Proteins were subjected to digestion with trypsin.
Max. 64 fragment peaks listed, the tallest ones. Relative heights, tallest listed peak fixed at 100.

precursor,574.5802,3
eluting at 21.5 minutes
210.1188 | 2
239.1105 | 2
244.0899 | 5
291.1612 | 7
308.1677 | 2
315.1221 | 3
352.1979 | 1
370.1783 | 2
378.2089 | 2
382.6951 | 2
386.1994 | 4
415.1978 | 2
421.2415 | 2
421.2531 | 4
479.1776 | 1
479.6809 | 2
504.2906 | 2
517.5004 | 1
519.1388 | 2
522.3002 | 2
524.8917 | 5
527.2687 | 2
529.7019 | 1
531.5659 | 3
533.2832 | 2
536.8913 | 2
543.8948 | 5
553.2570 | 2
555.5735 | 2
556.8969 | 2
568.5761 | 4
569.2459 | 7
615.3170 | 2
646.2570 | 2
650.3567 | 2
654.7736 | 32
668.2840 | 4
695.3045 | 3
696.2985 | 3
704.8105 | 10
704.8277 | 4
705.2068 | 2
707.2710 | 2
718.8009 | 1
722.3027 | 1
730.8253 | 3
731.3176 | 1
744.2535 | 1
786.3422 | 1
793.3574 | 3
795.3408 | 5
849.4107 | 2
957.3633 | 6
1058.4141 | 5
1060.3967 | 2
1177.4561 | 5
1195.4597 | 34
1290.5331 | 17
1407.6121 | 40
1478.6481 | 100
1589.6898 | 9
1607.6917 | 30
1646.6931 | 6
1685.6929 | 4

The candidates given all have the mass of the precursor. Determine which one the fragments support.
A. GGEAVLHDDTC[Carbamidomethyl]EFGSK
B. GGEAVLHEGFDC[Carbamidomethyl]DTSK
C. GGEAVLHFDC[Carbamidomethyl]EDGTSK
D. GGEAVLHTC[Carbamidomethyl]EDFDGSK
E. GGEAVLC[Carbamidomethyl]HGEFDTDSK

Answer: D, GGEAVLHTC[Carbamidomethyl]EDFDGSK. Matched b and y ions per candidate: 9 for A, 8 for B, 8 for C, 13 for D and 6 for E.

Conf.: 99%
Explained peaks:
mz,ion
291.1612,y3
553.2570,y5
668.2840,y6
957.3633,y8
479.1776,y8^2
1058.4141,y9
529.7019,y9^2
1195.4597,y10
654.7736,y11^2
1407.6121,y12
1478.6481,y13
1607.6917,y14
555.5735,y15^3
244.0899,b3
315.1221,b4
1177.4561,y10-H2O
1290.5331,y11-H2O
646.2570,y11-NH3^2
695.3045,y12-H2O^2
730.8253,y13-H2O^2
731.3176,y13-NH3^2
1589.6898,y14-H2O
795.3408,y14-H2O^2
1646.6931,y15-H2O
568.5761,p-H2O^3
239.1105,int. HT
352.1979,int. LHT
421.2531,int. AVLH